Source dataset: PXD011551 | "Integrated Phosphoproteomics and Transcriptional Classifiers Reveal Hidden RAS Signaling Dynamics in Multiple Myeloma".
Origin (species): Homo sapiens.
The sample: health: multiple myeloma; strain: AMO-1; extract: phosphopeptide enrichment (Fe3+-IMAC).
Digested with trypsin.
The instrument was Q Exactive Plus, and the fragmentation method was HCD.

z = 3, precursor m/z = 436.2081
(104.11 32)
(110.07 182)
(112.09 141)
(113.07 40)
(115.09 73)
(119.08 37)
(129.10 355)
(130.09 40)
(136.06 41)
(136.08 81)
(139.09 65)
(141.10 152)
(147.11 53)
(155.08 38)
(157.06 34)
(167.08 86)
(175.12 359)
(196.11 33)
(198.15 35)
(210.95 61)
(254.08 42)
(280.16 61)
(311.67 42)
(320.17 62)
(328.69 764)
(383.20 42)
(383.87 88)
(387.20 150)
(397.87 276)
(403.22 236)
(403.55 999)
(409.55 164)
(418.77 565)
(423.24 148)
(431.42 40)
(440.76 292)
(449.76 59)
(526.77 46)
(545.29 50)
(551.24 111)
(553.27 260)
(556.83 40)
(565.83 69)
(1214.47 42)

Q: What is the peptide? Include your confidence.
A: RETPS[+79.9663]PRPMR - near certain, 99%

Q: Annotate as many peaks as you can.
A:
112.09,immonium R-NH3
175.12,y(1)
280.16,y(4)^2+
320.17,y(5)-NH3^2+
328.69,y(5)^2+
387.20,b(3)
403.22,y(3)
403.55,parent-H3PO4^3+
526.77,y(9)-H3PO4^2+
553.27,b(5)-H3PO4